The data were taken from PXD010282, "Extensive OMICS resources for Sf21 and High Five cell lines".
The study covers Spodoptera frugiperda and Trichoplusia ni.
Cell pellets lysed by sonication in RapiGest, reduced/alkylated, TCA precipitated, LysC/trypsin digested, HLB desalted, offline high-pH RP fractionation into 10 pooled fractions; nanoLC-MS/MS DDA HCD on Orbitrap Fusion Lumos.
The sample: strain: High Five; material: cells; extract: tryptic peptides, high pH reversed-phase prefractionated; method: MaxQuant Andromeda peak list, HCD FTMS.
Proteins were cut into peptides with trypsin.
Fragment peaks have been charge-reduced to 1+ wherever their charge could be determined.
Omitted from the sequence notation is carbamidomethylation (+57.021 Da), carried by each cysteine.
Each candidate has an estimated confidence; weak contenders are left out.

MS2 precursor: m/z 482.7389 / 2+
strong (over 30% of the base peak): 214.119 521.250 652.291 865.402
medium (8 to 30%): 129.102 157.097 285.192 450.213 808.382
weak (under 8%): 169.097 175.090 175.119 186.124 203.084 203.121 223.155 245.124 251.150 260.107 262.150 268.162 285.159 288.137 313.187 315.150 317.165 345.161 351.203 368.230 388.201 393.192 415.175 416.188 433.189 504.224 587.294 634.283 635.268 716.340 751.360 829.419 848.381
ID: VGGVMAGMSR
Match probability: 0.99
Competing matches: none
PTMs: none
Formula: C38H69N13O12S2
Cleavages seen: 9 of 9
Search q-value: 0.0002
Measured neutral mass: 963.463 Da
Peak assignments:
175.119	y1
262.150	y2
393.192	y3
450.213	y4
521.250	y5
652.291	y6
751.360	y7
808.382	y8
865.402	y9
157.097	b2
214.119	b3
313.187	b4
245.124	y2-NH3
433.189	y4-NH3
504.224	y5-NH3
634.283	y6-H2O
635.268	y6-NH3
848.381	y9-NH3
129.102	a2
186.124	a3
285.192	a4
175.090	internal MA-CO
203.084	internal MA
260.107	internal MAG
288.137	internal GVM
345.161	internal GGVM